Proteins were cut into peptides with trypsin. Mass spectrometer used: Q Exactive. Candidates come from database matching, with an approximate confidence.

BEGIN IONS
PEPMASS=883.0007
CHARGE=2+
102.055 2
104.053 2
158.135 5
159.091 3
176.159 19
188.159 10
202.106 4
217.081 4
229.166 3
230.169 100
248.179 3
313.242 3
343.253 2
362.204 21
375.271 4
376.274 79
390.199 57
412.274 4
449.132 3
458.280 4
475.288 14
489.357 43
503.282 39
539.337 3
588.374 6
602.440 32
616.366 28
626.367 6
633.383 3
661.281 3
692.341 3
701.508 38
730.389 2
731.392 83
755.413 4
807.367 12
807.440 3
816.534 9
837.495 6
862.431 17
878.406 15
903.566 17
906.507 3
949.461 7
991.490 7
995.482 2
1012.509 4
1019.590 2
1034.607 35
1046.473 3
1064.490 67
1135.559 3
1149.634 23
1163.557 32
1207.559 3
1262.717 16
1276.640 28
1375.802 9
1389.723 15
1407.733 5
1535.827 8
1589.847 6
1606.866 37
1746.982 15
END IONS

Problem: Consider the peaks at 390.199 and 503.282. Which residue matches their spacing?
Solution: Gap 113.083: leucine or isoleucine (L/I), residue mass 113.084.

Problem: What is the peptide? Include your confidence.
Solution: [TMT6plex]-C[Carbamidomethyl]LLDMSDVLLK[TMT6plex] (0.99)

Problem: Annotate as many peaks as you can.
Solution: 104.053 imm(M); 230.169 whole tag; 362.204 a1; 376.274 y1; 390.199 b1; 449.132 internal DMSD; 475.288 a2; 489.357 y2; 503.282 b2; 588.374 a3; 602.440 y3; 616.366 b3; 701.508 y4; 731.392 b4; 816.534 y5; 862.431 b5; 903.566 y6; 949.461 b6; 1034.607 y7; 1046.473 b7-18; 1064.490 b7; 1135.559 a8; 1149.634 y8; 1163.557 b8; 1262.717 y9; 1276.640 b9; 1375.802 y10; 1389.723 b10

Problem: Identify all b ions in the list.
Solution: b1, b2, b3, b4, b5, b6, b7, b8, b9 and b10.

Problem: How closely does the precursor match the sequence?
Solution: Computed m/z 883.0038, giving -3.5 ppm error.